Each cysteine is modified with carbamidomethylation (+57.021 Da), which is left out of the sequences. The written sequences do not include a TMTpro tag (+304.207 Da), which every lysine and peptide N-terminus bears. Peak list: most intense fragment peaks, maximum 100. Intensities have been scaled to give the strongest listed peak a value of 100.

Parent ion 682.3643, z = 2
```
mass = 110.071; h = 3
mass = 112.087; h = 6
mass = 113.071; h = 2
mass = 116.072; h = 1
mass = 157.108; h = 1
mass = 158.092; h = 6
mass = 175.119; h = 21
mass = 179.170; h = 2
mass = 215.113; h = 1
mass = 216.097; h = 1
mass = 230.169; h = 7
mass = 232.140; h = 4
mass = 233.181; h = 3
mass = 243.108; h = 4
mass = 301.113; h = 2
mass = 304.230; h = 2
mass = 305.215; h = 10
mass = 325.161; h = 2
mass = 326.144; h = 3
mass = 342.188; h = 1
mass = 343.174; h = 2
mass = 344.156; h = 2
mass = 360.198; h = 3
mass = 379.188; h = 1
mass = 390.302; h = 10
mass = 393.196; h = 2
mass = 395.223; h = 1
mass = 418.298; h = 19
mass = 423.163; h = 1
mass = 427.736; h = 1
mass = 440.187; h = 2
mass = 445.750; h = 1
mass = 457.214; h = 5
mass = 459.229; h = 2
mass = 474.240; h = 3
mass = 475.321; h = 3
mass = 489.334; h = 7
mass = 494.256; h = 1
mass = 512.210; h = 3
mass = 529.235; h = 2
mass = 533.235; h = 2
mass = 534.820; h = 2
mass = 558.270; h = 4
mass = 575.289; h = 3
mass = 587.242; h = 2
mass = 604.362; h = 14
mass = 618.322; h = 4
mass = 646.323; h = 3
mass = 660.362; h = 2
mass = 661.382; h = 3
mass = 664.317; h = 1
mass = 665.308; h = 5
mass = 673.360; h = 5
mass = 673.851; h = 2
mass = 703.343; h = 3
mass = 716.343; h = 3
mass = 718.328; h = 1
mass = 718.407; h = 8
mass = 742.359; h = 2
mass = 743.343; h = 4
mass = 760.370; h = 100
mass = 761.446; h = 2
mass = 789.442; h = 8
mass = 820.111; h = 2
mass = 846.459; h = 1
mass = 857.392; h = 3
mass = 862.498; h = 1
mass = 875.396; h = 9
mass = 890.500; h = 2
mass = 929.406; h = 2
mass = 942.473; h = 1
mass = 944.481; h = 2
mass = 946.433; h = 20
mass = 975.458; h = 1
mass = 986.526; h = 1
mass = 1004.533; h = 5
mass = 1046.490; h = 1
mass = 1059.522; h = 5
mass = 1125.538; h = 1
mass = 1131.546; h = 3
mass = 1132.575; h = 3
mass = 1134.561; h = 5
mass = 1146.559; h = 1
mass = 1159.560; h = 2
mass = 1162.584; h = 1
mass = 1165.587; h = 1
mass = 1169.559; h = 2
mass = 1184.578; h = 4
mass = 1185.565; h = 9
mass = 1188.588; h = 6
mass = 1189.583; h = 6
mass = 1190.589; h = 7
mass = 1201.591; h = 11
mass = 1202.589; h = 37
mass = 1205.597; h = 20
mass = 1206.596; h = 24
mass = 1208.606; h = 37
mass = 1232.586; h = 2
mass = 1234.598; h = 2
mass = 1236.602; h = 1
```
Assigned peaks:
m/z 175.12: y1
m/z 232.14: y2
m/z 360.20: y3
m/z 474.24: y4
m/z 575.29: y5
m/z 646.32: y6
m/z 703.34: y7
m/z 760.37: y8
m/z 875.40: y9
m/z 946.43: y10
m/z 418.30: b1
m/z 489.33: b2
m/z 604.36: b3
m/z 661.38: b4
m/z 718.41: b5
m/z 789.44: b6
m/z 1004.53: b8
m/z 157.11: y1-H2O
m/z 158.09: y1-NH3
m/z 215.11: y2-NH3
m/z 342.19: y3-H2O
m/z 343.17: y3-NH3
m/z 457.21: y4-NH3
m/z 742.36: y8-H2O
m/z 743.34: y8-NH3
m/z 857.39: y9-H2O
m/z 929.41: y10-NH3
m/z 986.53: b8-H2O
m/z 390.30: a1
m/z 761.45: a6
m/z 673.36: precursor-H2O^2
m/z 673.85: precursor-NH3^2
m/z 216.10: internal TN
m/z 243.11: internal NQ
m/z 301.11: internal ADGG
m/z 326.14: internal TNQ-H2O
m/z 344.16: internal TNQ
m/z 112.09: Imm-R-NH3
m/z 305.22: cleaved tag
Shortlist:
- LADGGATNQGR [confident]
Formula: C49[13C]7H95N17[15N]2O20 | Monoisotopic mass: 1362.7176 Da | Precursor error: -2.6 ppm | Cleavages seen: 10 of 10 | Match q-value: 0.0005 | Organism: Homo sapiens | Neutral mass: 1362.714 Da | Order not shown by the fragments: none

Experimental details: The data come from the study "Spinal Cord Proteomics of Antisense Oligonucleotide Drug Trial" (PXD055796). Sample origin: Homo sapiens. Proteolytic enzyme: trypsin. The instrument was Orbitrap Astral, and the fragmentation method was HCD.